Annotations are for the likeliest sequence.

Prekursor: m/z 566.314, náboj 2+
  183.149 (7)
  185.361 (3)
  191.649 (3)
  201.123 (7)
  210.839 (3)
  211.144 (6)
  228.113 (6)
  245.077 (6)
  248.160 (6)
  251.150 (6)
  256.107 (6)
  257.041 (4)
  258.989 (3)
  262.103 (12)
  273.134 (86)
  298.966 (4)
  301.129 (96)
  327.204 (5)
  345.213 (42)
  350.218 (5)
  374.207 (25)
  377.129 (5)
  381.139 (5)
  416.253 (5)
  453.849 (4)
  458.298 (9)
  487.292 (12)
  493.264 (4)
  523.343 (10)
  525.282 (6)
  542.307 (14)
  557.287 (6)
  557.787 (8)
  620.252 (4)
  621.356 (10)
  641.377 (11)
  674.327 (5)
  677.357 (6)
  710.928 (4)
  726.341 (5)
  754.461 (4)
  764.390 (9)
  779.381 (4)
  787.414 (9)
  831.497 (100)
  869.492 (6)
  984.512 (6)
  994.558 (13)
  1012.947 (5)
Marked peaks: y2 248.160 | y3 345.213 | y4 458.298 | y5 621.356 | y7 831.497 | y7^2 416.253 | y8 994.558 | b2 301.129 | b5 674.327 | b6 787.414 | b8^2 493.264 | y3-H2O 327.204 | a2 273.134 | internal PI-CO 183.149 | internal PI 211.144 | internal YPI 374.207 | internal PIYL 487.292
Likeliest peptide: HYPIYLPTK (99%)
Elemental formula: C56H82N12O13
Explained intensity: 69%
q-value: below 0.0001
Protein: chitin synthase (CTHT_0030070, G0S3N9)
Location: 980-988
Protein's organism: Chaetomium thermophilum
Measured neutral mass: 1130.613 Da
Likely co-fragmented peptide: KYLHVLDDQ/2 at m/z 565.80, with y2 262.103 | y3 377.129 | b4 542.307 | b5 641.377 | y6 726.341 | b6 754.461 | b7 869.492 | b8 984.512

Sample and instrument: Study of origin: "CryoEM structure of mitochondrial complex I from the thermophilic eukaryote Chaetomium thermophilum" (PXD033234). Biological source: Thermochaetoides thermophila. Sample conditions: material: purified mitochondrial complex I. Proteolysis: trypsin. Recorded with HCD fragmentation (instrument: Orbitrap Fusion Lumos).